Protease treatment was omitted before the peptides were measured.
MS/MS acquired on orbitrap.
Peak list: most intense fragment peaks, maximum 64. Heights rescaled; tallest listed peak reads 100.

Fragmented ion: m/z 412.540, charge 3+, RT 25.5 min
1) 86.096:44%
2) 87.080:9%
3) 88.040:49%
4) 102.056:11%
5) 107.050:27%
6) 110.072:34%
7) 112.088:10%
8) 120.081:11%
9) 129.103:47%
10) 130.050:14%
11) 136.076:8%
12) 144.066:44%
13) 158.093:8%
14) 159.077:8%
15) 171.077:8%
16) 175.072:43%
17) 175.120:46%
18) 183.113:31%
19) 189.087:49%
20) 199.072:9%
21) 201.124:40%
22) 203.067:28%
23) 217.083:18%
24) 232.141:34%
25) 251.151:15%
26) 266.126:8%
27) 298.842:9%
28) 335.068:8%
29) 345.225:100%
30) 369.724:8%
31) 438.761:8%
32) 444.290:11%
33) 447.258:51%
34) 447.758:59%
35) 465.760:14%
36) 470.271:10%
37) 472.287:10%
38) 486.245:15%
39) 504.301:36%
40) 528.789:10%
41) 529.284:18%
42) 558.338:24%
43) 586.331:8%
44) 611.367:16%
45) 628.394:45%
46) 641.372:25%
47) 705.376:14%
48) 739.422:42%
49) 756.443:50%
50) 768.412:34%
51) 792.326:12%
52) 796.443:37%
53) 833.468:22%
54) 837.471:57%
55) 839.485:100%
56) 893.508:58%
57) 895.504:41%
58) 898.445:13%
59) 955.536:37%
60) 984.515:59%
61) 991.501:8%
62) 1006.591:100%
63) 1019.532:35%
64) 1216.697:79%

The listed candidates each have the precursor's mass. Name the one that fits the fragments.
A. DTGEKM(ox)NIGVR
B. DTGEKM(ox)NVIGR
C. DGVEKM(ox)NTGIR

Candidate B, DTGEKM(ox)NVIGR.

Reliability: very strong, 99%
Fragment ions: imm L/I 86.096; a1 88.040; imm E 102.056; imm R-NH3 112.088; y1-NH3 158.093; y1 175.120; a2 189.087; b2-H2O 199.072; b2 217.083; y2 232.141; b5(2+) 266.126; y3 345.225; y4 444.290; y5 558.338; y6-CH4SO 641.372; y6 705.376; b7 792.326; y7 833.468; y9-CH4SO 955.536; y9 1019.532